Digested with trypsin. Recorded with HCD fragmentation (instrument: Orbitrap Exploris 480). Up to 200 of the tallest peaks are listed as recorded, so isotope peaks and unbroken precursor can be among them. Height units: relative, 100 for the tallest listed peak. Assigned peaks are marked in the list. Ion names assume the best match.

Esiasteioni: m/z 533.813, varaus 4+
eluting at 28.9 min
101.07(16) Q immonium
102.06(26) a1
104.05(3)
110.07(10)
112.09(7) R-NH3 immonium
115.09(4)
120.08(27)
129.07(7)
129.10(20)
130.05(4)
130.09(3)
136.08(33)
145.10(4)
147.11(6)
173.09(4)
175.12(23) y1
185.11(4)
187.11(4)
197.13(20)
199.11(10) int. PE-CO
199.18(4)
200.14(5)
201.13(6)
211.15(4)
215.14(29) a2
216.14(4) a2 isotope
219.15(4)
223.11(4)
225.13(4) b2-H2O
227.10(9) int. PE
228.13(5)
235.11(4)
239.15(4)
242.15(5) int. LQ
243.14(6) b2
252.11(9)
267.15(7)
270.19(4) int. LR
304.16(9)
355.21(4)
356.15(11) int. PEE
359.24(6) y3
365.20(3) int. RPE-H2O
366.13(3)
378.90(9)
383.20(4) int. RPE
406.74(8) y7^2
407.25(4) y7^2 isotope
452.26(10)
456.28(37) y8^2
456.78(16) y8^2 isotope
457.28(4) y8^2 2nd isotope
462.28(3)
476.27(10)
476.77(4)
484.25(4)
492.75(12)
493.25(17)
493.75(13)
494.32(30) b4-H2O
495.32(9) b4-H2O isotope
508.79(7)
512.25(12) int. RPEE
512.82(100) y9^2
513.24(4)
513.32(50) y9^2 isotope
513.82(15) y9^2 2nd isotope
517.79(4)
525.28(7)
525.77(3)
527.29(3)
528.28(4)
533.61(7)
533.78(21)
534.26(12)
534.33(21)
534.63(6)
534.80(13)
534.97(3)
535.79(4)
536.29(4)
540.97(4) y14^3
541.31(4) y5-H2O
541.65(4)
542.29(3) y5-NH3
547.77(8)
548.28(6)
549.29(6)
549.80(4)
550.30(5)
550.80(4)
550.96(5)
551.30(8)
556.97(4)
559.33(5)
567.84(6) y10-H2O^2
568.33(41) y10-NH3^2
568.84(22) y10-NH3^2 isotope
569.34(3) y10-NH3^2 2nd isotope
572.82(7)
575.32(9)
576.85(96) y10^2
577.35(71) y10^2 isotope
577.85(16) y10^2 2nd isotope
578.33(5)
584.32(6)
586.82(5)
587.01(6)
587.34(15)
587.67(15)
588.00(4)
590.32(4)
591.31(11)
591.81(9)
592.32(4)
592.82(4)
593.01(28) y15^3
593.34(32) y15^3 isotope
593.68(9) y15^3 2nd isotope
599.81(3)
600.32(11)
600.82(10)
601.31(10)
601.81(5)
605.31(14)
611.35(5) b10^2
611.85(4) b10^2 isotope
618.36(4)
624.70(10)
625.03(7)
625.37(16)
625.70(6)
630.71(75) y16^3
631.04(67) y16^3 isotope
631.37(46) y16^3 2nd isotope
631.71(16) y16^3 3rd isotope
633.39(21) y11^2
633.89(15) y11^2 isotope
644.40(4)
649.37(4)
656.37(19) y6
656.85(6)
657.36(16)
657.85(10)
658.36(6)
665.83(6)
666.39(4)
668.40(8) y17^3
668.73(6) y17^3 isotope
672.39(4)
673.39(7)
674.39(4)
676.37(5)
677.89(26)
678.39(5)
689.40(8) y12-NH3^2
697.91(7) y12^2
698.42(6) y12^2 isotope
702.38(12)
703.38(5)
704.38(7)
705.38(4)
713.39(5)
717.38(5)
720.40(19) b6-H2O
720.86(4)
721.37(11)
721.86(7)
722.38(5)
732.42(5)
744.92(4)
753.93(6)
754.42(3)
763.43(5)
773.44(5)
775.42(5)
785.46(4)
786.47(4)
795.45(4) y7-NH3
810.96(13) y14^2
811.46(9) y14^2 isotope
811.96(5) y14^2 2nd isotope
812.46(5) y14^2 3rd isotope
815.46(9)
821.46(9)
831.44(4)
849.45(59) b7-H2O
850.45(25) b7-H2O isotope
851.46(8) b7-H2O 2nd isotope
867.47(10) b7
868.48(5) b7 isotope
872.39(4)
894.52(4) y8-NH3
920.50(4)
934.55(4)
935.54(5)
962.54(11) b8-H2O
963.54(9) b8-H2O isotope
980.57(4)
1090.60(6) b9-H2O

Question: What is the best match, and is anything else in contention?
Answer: EILRPEELQLVRPAEIAR (almost certain, 99%)

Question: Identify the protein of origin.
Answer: ATP-dependent helicase/nuclease subunit A (addA, A0A1M6H9V7, Desulfofundulus thermosubterraneus), residues 1166 to 1183.

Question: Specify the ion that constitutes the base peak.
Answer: You are looking at y9^2 at m/z 512.82, which corresponds to the last 9 residues (LVRPAEIAR), charge 2+.

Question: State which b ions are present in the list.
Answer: b2, b7 and b10.

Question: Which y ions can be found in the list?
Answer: y1, y3, y6, y7, y8, y9, y10, y11, y12, y14, y15, y16 and y17.